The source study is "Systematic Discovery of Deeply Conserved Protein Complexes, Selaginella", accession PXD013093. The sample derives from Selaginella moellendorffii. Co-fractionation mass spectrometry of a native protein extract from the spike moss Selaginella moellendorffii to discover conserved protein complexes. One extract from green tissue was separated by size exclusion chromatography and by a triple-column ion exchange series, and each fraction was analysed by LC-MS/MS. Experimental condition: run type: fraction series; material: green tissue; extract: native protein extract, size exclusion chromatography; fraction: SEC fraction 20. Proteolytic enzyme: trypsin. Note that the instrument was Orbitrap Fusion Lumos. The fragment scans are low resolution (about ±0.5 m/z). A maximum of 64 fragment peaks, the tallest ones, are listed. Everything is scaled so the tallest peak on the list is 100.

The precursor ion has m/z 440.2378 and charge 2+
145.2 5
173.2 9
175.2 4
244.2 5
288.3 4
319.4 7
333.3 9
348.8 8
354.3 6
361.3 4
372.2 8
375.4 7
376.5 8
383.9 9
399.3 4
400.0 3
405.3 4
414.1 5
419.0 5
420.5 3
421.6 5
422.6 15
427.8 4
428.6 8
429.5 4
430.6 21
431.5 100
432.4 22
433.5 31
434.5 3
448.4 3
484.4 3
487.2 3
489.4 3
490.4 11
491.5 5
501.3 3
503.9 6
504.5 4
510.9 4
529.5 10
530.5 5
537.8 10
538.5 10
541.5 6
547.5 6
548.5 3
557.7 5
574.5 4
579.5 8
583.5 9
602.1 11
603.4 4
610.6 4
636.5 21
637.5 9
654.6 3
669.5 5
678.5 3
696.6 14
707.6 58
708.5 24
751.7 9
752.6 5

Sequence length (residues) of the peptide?
Length: 9 residues.

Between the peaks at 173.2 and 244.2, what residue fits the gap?
With a residue mass of 71.0, alanine (A) matches the gap of 71.0.

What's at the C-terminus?
R, arginine.

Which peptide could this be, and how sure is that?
{"TAAGFVSAR": "near certain"}

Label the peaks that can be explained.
[(175.2, "y1"), (333.3, "y3"), (432.4, "y4"), (579.5, "y5"), (636.5, "y6"), (707.6, "y7"), (173.2, "b2"), (244.2, "b3"), (448.4, "b5"), (547.5, "b6"), (145.2, "a2"), (431.5, "parent-H2O^2"), (637.5, "y6 M+1"), (708.5, "y7 M+1")]

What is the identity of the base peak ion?
m/z 431.5 corresponds to parent-H2O^2, i.e. the whole peptide after loss of water.

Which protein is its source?
AP2/ERF domain-containing protein (SELMODRAFT_446761, D8SU30), residues 900 to 908; number of other genes with the same peptide: 1.

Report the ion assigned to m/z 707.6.
The signal at m/z 707.6 is annotated y7: the last 7 residues (AGFVSAR), charge 1+.